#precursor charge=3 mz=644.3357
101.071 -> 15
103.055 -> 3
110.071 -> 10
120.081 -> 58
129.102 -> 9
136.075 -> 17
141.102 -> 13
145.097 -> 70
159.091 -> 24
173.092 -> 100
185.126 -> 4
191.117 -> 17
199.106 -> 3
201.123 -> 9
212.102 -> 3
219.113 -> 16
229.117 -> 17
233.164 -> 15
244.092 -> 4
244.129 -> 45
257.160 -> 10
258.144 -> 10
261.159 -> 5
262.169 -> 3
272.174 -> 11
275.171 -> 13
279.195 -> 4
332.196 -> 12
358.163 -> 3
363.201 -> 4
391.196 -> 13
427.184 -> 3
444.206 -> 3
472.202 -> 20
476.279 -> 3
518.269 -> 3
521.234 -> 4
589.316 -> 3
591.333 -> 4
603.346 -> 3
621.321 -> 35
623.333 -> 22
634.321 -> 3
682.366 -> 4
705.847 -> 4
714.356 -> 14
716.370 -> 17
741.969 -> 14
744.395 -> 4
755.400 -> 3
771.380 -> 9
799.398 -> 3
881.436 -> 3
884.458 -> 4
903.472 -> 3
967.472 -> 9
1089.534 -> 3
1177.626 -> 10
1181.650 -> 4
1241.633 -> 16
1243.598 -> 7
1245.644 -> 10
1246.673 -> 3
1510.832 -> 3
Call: TAAFIWPM[Oxidation]LIHIMDQK (confidence 0.99)
PTMs: oxidation on M8
Precursor mass error: +0.4 ppm
Matched intensity: 68%
Cleavages seen: 10 of 15
From protein: ATP-dependent RNA helicase DDX42 (DDX42, Q86XP3)
Species: Homo sapiens
Precursor neutral mass: 1929.985 Da
Labelled peaks: 101.07 -> immonium Q | 110.07 -> immonium H | 120.08 -> immonium F | 129.10 -> y1-H2O | 145.10 -> a2 | 159.09 -> immonium W | 173.09 -> b2 | 191.12 -> int AF-CO | 219.11 -> int AF | 233.16 -> int FI-CO | 244.09 -> int DQ | 244.13 -> b3 | 257.16 -> y2-H2O | 258.14 -> y2-NH3 | 261.16 -> int FI | 275.17 -> y2 | 332.20 -> int AFI | 363.20 -> a4 | 391.20 -> b4 | 521.23 -> y4 | 621.32 -> y10++ | 634.32 -> y5 | 682.37 -> y11-CH4SO++ | 705.85 -> y11-NH3++ | 714.36 -> y11++ | 771.38 -> y6 | 884.46 -> y7 | 1241.63 -> y10

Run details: This one is from Homo sapiens. Recorded for this sample: extract: diGly (K-epsilon-GG) ubiquitin remnant enrichment; method: triplex SILAC (light/medium/heavy), basic reversed-phase fractionation, Q Exactive; silac mix: light lenalidomide 1 uM, medium lenalidomide 0.1 uM, heavy DMSO; fraction: 8. Proteolytic enzyme: trypsin. For these spectra the fragmentation method was HCD.